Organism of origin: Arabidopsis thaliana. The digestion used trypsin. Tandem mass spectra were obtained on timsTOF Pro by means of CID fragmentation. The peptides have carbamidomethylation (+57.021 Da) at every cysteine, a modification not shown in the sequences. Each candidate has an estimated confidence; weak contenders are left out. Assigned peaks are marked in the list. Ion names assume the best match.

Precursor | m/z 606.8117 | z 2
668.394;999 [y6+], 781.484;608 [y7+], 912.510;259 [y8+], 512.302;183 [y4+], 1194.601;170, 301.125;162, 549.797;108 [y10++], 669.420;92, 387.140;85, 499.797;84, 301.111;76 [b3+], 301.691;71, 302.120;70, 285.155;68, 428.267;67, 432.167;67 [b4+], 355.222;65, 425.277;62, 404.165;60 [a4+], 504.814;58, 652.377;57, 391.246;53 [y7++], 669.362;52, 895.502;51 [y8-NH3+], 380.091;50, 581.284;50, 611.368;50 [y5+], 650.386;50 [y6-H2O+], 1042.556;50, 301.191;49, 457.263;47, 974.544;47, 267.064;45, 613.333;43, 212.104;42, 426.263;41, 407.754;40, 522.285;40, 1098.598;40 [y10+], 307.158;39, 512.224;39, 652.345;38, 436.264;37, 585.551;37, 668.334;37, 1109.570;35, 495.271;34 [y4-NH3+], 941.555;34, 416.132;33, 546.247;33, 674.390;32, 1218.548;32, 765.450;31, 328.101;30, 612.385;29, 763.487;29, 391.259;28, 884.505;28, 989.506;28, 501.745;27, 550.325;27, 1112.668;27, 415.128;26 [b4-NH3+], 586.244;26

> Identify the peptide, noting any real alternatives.
1. NGEMLGVSHLR (confidence 99%)

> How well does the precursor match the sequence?
Expected m/z 606.8113; deviation +0.6 ppm.